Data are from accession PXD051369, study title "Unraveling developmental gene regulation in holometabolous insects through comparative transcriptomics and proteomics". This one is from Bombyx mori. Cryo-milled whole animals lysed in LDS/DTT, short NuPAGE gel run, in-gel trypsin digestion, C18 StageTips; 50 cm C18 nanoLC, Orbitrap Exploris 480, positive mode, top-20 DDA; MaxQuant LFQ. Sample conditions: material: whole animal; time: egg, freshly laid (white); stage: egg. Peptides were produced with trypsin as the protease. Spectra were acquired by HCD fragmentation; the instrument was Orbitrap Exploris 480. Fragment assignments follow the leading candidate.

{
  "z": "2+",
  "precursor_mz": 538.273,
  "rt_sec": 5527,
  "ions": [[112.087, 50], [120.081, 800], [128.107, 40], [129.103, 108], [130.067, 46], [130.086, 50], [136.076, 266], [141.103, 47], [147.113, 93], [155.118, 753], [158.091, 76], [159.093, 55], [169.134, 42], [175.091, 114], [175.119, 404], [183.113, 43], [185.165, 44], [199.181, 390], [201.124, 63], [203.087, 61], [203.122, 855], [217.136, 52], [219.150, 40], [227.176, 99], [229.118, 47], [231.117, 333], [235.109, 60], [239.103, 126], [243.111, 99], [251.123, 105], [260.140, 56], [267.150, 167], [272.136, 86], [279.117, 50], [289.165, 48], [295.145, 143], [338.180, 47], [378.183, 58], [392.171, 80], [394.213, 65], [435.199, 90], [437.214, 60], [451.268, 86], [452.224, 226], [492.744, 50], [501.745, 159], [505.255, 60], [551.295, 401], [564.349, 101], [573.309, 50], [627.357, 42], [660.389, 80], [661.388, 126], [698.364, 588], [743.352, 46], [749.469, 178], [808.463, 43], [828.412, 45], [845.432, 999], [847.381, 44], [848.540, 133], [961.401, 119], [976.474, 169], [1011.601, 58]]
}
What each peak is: 175.119 y1 +R, 289.165 y2 +N, 452.224 y3 +Y, 551.295 y4 +V, 698.364 y5 +F, 845.432 y6 +F, 976.474 y7 +M, 231.117 b2 +VM, 378.183 b3 +F, 158.091 y1-17, 272.136 y2-17, 435.199 y3-17, 828.412 y6-17, 203.122 a2, 251.123 internal MF-28, 267.150 internal FF-28, 279.117 internal MF, 295.145 internal FF, 394.213 internal FFV, 112.087 imm. R-17, 120.081 imm. F, 136.076 imm. Y
Interpretation: VMFFVYNR
Estimated confidence: 0.99
Modifications: none
Theoretical neutral mass: 1074.5321 Da
Intensity explained: 60%
Bonds covered: 7 of 7
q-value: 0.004
Observed mass: 1074.531 Da
Residues the ladder does not order: none